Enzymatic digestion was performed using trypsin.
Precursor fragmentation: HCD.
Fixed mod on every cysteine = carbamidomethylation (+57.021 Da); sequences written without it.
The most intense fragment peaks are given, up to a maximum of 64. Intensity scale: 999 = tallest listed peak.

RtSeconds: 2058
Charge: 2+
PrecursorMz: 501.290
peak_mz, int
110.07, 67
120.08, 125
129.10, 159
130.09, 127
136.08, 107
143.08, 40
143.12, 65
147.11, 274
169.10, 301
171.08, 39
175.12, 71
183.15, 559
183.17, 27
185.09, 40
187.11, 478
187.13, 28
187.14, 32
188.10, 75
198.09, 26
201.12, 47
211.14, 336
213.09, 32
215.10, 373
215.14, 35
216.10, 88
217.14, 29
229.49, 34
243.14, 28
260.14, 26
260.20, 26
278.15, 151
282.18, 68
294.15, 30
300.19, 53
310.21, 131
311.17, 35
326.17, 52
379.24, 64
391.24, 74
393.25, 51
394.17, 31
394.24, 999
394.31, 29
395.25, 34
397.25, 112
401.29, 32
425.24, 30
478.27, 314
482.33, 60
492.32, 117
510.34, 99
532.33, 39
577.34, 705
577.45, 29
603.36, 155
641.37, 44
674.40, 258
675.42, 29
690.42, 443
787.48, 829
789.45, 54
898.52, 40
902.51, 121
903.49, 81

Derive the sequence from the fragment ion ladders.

The precursor ion at m/z 501.290 carries charge 2+, so its neutral mass is 1000.565 Da.

The y ions, taken from the C-terminus, build up from water plus a proton (19.018):
y1 147.11: +128.09 = K
y2 278.15: +131.04 = M
y3 391.24: +113.09 = L/I
y4 478.27: +87.03 = S
y5 577.34: +99.07 = V
y6 690.42: +113.08 = L/I
y7 787.48: +97.06 = P
y8 902.51: +115.03 = D
MH+ exceeds the last y ion by 99.06, corresponding to V

b fragments, read from the N-terminus, starting with one proton (1.007):
b2 215.10: +214.09 = maybe D + V; order not shown
b4 425.24: +210.14 = maybe L/I + P; order not shown

We match the spectrum to VDPLVSLMK, calculated mass 1000.563 Da. The masses do not tell L from I, so that choice is not read from the ladders.

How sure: very high, 99%
Ions assigned: 129.10 -> y1-H2O | 130.09 -> y1-NH3 | 147.11 -> y1 | 183.15 -> internal-PL-CO | 185.09 -> internal-DP-CO | 187.11 -> a2 | 201.12 -> internal-SL | 211.14 -> internal-PL | 213.09 -> internal-DP | 215.10 -> b2 | 260.14 -> y2-H2O | 278.15 -> y2 | 282.18 -> internal-LVS-H2O | 294.15 -> b3-H2O | 300.19 -> internal-LVS | 310.21 -> internal-PLV | 326.17 -> internal-DPL | 391.24 -> y3 | 394.24 -> y7^2 | 397.25 -> a4 | 425.24 -> b4 | 478.27 -> y4 | 577.34 -> y5 | 641.37 -> internal-PLVSLM | 690.42 -> y6 | 787.48 -> y7 | 902.51 -> y8
Looks chimeric with: NTLAAMLIR/2 at m/z 501.79, with 175.12 -> y1 | 216.10 -> b2 | 401.29 -> y3 | 532.33 -> y4 | 603.36 -> y5 | 674.40 -> y6